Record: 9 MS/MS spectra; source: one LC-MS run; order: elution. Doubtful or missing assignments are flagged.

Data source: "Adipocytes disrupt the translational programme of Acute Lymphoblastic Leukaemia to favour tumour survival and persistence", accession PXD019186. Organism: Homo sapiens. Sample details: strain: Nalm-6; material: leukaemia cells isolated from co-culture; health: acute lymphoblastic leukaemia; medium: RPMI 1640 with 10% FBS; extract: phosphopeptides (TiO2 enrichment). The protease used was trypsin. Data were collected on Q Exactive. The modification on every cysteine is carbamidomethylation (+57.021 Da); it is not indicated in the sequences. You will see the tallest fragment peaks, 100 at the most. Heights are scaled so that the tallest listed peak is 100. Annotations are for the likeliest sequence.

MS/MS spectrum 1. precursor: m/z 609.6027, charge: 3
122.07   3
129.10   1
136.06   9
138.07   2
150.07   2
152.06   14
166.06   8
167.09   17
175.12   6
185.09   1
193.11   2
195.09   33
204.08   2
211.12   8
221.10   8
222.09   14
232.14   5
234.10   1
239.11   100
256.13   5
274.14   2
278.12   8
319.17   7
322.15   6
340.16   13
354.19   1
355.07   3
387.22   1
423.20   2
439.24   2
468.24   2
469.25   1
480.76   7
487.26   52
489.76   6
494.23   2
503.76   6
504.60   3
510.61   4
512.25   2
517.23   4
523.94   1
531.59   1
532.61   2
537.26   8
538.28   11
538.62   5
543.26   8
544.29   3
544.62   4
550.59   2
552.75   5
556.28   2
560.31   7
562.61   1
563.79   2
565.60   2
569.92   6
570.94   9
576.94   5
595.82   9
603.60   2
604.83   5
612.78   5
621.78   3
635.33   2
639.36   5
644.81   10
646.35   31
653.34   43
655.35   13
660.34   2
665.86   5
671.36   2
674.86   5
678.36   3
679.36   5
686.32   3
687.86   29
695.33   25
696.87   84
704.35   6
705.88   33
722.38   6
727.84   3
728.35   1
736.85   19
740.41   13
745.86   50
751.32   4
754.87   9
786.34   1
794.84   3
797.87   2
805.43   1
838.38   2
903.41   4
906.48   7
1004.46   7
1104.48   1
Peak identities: 175.12: y1; 211.12: a2; 221.10: b2-H2O; 232.14: y2; 239.11: b2; 256.13: int PAS; 274.14: int TTA; 319.17: y3; 322.15: b3-H2O; 340.16: b3; 387.22: int TTAL; 423.20: b4-H2O; 469.25: y5-H2O; 487.26: y5; 489.76: b10-H3PO4^2; 494.23: b5-H2O; 512.25: b5; 517.23: y10-H3PO4^2; 538.28: b11-H3PO4^2; 552.75: y11-H3PO4^2; 556.28: y6-H3PO4; 576.94: precursor-H3PO4^3; 603.60: precursor-H2O^3; 621.78: b12-H3PO4^2; 644.81: y13-H3PO4^2; 653.34: y7-H3PO4; 678.36: b7-H2O; 695.33: y14-H3PO4^2; 745.86: y15-H3PO4^2; 751.32: y7; 786.34: y15-NH3^2; 794.84: y15^2; 1104.48: y11-H3PO4
Candidate sequences:
1) THTTALAGRS(ph)PS(ph)PASGR (prob. 0.99)
Mods: phosphorylation on S10 and phosphorylation on S12 | Share of listed intensity explained: 43% | Protein match: Serine/arginine repetitive matrix protein 2 (SRRM2, Q9UQ35) | Species: Homo sapiens | Order not fixed by the main ion series: T1-H2, T4-A5, L6-S10, P11-S12, P13-A14

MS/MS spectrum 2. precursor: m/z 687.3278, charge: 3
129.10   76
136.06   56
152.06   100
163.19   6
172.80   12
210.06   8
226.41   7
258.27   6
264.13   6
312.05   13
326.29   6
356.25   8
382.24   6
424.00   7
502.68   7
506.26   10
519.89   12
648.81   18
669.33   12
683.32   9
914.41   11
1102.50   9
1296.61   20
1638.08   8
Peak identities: 129.10: y1-H2O; 506.26: y5; 648.81: y13^2; 669.33: y6; 683.32: y14-H2O^2; 914.41: y9; 1102.50: y11; 1296.61: y13
Candidate sequences:
1) KS(ph)PVGKSPPSTGSTYGSSQK (prob. 0.45)
2) KSPVGKS(ph)PPSTGSTYGSSQK (prob. 0.45)
The peaks do not settle the modification site.
Protein match: Thyroid hormone receptor-associated protein 3 (THRAP3, Q9Y2W1) | Species: Homo sapiens

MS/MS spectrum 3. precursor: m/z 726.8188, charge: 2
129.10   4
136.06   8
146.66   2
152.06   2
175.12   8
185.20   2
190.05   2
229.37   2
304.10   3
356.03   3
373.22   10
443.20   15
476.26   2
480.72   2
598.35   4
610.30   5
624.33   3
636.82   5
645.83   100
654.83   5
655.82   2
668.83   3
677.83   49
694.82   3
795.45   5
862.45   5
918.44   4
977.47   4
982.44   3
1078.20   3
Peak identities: 175.12: y1; 190.05: b1; 304.10: b2; 373.22: y3; 480.72: y8-NH3^2; 677.83: precursor-H3PO4^2; 694.82: precursor-CH4SO^2; 982.44: b9-H3PO4
Candidate sequences:
1) (ac)-M(ox)NTAPSRPS(ph)PTR (prob. 0.70)
2) (ac)-M(ox)NTAPS(ph)RPSPTR (prob. 0.15)
The peaks do not settle the modification site.
Protein match: Nuclear receptor coactivator 5 (NCOA5, Q9HCD5) | Species: Homo sapiens

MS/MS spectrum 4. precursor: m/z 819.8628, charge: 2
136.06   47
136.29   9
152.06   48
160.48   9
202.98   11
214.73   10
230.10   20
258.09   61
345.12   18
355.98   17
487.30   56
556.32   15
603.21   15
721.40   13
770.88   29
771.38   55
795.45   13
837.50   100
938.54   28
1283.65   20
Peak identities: 230.10: a2; 258.09: b2; 345.12: b3; 487.30: y4; 556.32: y5-H3PO4; 603.21: b5; 770.88: precursor-H3PO4^2; 837.50: y8-H3PO4; 938.54: y9-H3PO4; 1283.65: y12-H3PO4
Candidate sequences:
1) PCSEETPAIS(ph)PSKR (prob. 0.90)
Mods: phosphorylation on S10 | Share of listed intensity explained: 61% | Protein match: Isoform 2 of Deoxyuridine 5'-triphosphate nucleotidohydrolase, mitochondrial (DUT, P33316-2) | Species: Homo sapiens | Order not fixed by the main ion series: P1-C2, T6-S10, P11-R14

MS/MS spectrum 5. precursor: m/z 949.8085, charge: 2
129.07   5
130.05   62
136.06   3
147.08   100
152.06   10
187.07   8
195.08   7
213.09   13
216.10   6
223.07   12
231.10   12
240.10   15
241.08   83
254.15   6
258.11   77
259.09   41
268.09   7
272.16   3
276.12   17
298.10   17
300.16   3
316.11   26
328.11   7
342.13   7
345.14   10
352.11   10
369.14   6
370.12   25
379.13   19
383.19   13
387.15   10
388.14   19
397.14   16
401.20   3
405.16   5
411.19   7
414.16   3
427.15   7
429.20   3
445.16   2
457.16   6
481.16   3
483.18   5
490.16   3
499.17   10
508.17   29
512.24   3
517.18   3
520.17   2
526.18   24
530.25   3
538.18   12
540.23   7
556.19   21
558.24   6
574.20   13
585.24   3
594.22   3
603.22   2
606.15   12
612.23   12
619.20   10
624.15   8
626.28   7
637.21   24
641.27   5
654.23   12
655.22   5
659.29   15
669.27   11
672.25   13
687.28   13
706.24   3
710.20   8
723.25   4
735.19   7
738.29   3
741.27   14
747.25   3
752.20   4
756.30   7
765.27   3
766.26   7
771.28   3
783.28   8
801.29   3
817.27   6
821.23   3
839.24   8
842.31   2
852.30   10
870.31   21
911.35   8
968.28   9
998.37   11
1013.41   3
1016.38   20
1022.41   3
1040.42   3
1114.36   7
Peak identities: 129.07: y1-H2O; 130.05: y1-NH3; 147.08: y1; 187.07: int EG; 216.10: int SQ; 231.10: a2; 241.08: b2-H2O; 258.11: y2-H2O; 259.09: b2; 276.12: y2; 298.10: int EEG-H2O; 300.16: int EGI; 316.11: int EEG; 345.14: int SQE; 370.12: b3-H2O; 387.15: y3-H2O; 388.14: b3; 405.16: y3; 429.20: int EEGI; 445.16: int EEEG; 499.17: b4-H2O; 517.18: b4; 556.19: b5-H2O; 574.20: b5; 603.22: y5-H3PO4; 659.29: a6; 669.27: b6-H2O; 687.28: b6; 756.30: b7-H2O; 1013.41: b9-H2O; 1114.36: y9-H3PO4
Candidate sequences:
1) EEEEGISQES(ph)S(ph)EEEQ (prob. 0.90)
2) EEEEGIS(ph)QESS(ph)EEEQ (prob. 0.05)
3) EEEEGIS(ph)QES(ph)SEEEQ (prob. 0.05)
The peaks do not settle the modification site.
Mods: phosphorylation on S10 and phosphorylation on S11 | Share of listed intensity explained: 53% | Protein match: High mobility group protein HMG-I/HMG-Y (HMGA1, P17096) | Species: Homo sapiens | Order not fixed by the main ion series: S7-E12

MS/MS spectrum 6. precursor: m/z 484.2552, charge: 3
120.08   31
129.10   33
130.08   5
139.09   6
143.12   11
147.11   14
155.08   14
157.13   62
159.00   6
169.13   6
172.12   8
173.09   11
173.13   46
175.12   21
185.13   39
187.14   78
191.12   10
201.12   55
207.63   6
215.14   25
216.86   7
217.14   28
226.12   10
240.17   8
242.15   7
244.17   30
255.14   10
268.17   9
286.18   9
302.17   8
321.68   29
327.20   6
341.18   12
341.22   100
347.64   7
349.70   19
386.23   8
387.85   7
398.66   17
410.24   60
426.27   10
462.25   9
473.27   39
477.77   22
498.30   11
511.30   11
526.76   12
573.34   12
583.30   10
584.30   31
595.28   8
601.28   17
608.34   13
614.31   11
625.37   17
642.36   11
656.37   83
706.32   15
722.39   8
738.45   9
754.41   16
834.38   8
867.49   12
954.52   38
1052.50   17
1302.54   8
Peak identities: 129.10: y1-H2O; 130.08: y1-NH3; 147.11: y1; 157.13: a2; 185.13: b2; 244.17: y2; 268.17: b3-H2O; 286.18: b3; 302.17: int TIS; 341.22: y3; 410.24: y4-H3PO4; 477.77: y9-H3PO4^2; 526.76: y9^2; 625.37: y6-H3PO4; 706.32: y6-NH3; 754.41: y7-H3PO4; 834.38: y7-H2O; 867.49: y8-H3PO4; 954.52: y9-H3PO4; 1052.50: y9
Candidate sequences:
1) IATISLESKS(ph)PPK (prob. 0.90)
2) IATISLES(ph)KSPPK (prob. 0.05)
The peaks do not settle the modification site.
Mods: phosphorylation on S10 | Share of listed intensity explained: 39% | Protein match: Histone-lysine N-methyltransferase, H3 lysine-79 specific (DOT1L, Q8TEK3) | Species: Homo sapiens | Order not fixed by the main ion series: I1-A2, S5-S10

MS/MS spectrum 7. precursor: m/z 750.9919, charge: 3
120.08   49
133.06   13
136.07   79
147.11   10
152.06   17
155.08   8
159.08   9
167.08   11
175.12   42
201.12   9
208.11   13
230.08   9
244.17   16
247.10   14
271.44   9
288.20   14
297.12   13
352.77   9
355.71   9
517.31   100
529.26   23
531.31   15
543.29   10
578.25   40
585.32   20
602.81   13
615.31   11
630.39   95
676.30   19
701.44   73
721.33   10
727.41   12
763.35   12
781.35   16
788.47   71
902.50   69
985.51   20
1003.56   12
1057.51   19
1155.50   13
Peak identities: 159.08: b2; 175.12: y1; 288.20: y2; 517.31: y4; 585.32: y11-H3PO4^2; 630.39: y5; 701.44: y6; 788.47: y7; 902.50: y8; 1003.56: y9
Candidate sequences:
1) TGSS(ph)PNSVSSS(ph)PTNSAITQLR (prob. 0.45)
2) TGS(ph)SPNSVSSS(ph)PTNSAITQLR (prob. 0.10)
3) TGSSPNS(ph)VSSS(ph)PTNSAITQLR (prob. 0.10)
4) TGSSPNSVS(ph)SS(ph)PTNSAITQLR (prob. 0.10)
The peaks do not settle the modification site.

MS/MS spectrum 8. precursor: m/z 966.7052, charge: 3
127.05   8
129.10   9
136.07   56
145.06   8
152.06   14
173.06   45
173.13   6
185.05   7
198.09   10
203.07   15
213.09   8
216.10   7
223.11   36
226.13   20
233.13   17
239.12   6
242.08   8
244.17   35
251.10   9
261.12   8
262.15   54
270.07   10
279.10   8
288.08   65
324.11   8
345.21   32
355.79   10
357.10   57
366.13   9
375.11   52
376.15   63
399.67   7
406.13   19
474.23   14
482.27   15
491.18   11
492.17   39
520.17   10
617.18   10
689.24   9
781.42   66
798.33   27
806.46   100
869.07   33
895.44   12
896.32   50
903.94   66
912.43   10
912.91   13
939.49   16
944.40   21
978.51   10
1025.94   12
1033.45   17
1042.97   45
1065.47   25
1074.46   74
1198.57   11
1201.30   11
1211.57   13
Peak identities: 129.10: y1-H2O; 136.07: imm(Y); 145.06: a2; 173.06: b2; 185.05: int DS-H2O; 203.07: int DS; 213.09: int DP; 233.13: y4-NH3^2; 239.12: int HT; 244.17: y2; 261.12: int PY; 270.07: b3-H2O; 279.10: int YD; 288.08: b3; 345.21: y3; 357.10: b4-H2O; 366.13: int DSY; 375.11: b4; 376.15: int YDP; 406.13: int EEM(ox); 482.27: y4; 491.18: int DPYD; 520.17: b5-H2O; 806.46: y7; 944.40: y16-H3PO4^2; 1025.94: y17-H3PO4^2; 1074.46: y18-H3PO4^2; 1211.57: y10
Candidate sequences:
1) DGDSYDPYDFS(ph)DTEEEM(ox)PQVHTPK (prob. 0.60)
2) DGDSYDPYDFSDT(ph)EEEM(ox)PQVHTPK (prob. 0.30)
The peaks do not settle the modification site.
Protein match: DNA replication licensing factor MCM3 (MCM3, P25205) | Species: Homo sapiens

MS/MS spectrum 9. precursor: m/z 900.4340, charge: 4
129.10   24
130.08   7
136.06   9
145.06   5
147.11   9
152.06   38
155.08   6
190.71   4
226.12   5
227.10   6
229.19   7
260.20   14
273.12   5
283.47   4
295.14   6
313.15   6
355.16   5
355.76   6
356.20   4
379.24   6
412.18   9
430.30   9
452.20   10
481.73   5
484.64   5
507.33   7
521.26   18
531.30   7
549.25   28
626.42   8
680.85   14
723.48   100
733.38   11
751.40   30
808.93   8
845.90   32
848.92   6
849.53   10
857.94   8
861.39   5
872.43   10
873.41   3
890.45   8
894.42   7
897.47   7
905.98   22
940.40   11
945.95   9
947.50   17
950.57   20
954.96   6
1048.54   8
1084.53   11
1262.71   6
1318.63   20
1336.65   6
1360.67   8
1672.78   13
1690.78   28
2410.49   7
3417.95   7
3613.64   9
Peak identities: 129.10: y1-H2O; 130.08: y1-NH3; 145.06: int SG; 147.11: y1; 155.08: int GP; 226.12: int QP; 227.10: b4-NH3^2; 260.20: y2; 295.14: int PSQ-H2O; 313.15: int PSQ; 355.16: b3-H2O; 379.24: int PPLA; 412.18: int GPEQ; 430.30: y4; 549.25: int PPPPC; 626.42: y6; 680.85: y13^2; 723.48: y7; 733.38: b7-H2O; 751.40: b7; 808.93: y16-H3PO4^2; 845.90: b17^2; 848.92: y16-H2O^2; 849.53: y9-H3PO4; 894.42: b18^2; 905.98: y18-H3PO4^2; 945.95: y18-H2O^2; 947.50: y9; 950.57: y10-H3PO4; 954.96: y18^2; 1048.54: y10; 1262.71: y13-H3PO4; 1318.63: b14-H2O; 1336.65: b14; 1360.67: y13; 1672.78: b17-H2O; 1690.78: b17
Candidate sequences:
1) EDKPPLAPSGGTEGPEQPPPPCPSQTGS(ph)PPVGLIK (prob. 0.90)
Mods: phosphorylation on S28 | Share of listed intensity explained: 71% | Protein match: Ataxin-2-like protein (ATXN2L, Q8WWM7) | Species: Homo sapiens | Order not fixed by the main ion series: E1-A7, P8-G14, P15-Q17, P19-C22, P23-Q25, G27-S28, P30-V31, G32-L33